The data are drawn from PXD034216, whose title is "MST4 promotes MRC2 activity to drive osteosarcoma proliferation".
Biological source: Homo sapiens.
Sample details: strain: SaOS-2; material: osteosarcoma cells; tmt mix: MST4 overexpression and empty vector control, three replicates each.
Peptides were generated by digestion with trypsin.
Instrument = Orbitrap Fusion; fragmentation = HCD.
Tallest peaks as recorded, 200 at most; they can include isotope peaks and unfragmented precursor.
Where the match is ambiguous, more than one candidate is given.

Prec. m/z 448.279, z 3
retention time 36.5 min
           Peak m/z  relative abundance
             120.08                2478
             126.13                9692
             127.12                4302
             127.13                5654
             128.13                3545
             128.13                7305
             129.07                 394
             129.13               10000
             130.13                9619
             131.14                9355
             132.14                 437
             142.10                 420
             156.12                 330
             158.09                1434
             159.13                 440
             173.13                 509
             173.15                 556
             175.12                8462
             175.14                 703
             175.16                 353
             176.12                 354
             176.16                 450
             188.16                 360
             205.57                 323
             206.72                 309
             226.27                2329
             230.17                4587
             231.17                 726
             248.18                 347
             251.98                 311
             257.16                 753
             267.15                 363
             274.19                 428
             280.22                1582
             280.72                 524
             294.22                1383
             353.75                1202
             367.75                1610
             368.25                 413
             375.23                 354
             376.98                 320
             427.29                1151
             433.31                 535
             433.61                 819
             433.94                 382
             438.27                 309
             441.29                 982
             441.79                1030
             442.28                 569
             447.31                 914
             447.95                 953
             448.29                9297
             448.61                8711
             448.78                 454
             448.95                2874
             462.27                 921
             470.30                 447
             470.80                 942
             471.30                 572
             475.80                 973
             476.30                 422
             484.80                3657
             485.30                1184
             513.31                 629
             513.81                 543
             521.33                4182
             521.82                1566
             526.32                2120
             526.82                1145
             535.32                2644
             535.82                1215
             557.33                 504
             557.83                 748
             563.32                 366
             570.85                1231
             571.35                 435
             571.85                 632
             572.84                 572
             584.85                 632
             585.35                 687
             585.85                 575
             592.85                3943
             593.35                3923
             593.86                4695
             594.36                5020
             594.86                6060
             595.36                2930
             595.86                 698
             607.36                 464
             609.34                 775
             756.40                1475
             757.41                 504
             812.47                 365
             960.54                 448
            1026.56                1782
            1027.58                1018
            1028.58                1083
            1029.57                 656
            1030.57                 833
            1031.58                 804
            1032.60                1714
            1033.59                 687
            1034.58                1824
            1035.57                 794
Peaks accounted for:
* 175.12 = y1 +R
* 274.19 = y2 +V
* 375.23 = y3 +T
* 462.27 = y4 +S
* 609.34 = y5 +F
* 756.40 = y6 +F
* 294.22 = b1++ +[TMT6plex]-K[TMT6plex]
* 367.75 = b2++ +F
* 441.29 = b3++ +F
* 484.80 = b4++ +S
* 535.32 = b5++ +T
* 584.85 = b6++ +V
* 158.09 = y1-NH3
* 257.16 = y2-NH3
* 475.80 = b4-H2O++
* 526.32 = b5-H2O++
* 442.28 = prec-H2O+++
* 120.08 = imm. F
* 230.17 = cleaved tag
* 126.13 = tag reporter
* 127.12 = tag reporter
* 127.13 = tag reporter
* 128.13 = tag reporter
* 128.13 = tag reporter
* 129.13 = tag reporter
* 130.13 = tag reporter
* 131.14 = tag reporter
* 132.14 = tag reporter isotope
* 176.12 = y1 isotope
* 231.17 = cleaved tag isotope
* 368.25 = b2++ isotope
* 441.79 = b3++ isotope
* 476.30 = b4-H2O++ isotope
* 485.30 = b4++ isotope
* 526.82 = b5-H2O++ isotope
* 535.82 = b5++ isotope
* 585.35 = b6++ isotope
* 757.41 = y6 isotope
Ranking:
  [TMT6plex]-K[TMT6plex]FFSTVR - 99%
Share of listed intensity explained: 53%
Backbone bonds with an ion: 6 of 6
Source protein: (E3-independent) E2 ubiquitin-conjugating enzyme (UBE2O, Q9C0C9)
Measured neutral mass: 1341.815 Da
Residues the ladder does not order: none